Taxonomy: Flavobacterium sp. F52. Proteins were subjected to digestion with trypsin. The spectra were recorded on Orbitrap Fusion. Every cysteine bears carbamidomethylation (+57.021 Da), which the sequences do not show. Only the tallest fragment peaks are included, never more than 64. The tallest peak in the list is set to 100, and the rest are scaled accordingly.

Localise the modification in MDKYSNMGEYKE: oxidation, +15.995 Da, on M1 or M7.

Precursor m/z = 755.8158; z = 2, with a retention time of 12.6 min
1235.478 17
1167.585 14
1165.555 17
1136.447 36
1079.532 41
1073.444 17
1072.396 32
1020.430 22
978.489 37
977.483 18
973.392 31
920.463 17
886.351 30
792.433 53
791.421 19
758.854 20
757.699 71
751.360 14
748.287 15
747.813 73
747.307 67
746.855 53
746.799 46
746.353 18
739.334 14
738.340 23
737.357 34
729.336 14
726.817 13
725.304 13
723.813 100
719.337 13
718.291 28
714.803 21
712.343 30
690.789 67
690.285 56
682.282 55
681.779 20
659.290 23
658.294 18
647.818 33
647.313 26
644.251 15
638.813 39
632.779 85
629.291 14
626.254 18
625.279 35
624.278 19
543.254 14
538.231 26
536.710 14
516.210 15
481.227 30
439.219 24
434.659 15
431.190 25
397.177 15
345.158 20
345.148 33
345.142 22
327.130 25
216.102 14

M7 is the modified position, so the peptide reads MDKYSNM[Oxidation]GEYKE. The site that agrees with y10²⁺ at 632.779, y11²⁺ at 690.285 and y9 at 1136.447 is M7 and not M1.

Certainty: 90%
Peaks accounted for: 723.813 -> precursor-CH4SO²⁺ | 632.779 -> y10²⁺ | 747.813 -> precursor-NH3²⁺ M+1 | 747.307 -> precursor-NH3²⁺ | 690.789 -> y11²⁺ M+1 | 690.285 -> y11²⁺ | 682.282 -> b11²⁺ | 746.799 -> precursor-H2O²⁺ | 1136.447 -> y9 | 625.279 -> y5 | 1072.396 -> b9 | 973.392 -> y8 | 886.351 -> b7 | 538.231 -> b4 | 439.219 -> y3 | 681.779 -> y11-NH3²⁺ | 624.278 -> y10-NH3²⁺ | 658.294 -> y11-CH4SO²⁺ | 1235.478 -> b10 | 536.710 -> b9²⁺
Apparently also in the isolation window: SQQSTGEGSANLTTK (2+), giving 431.190 -> b4 | 791.421 -> y8 | 920.463 -> y9 | 977.483 -> y10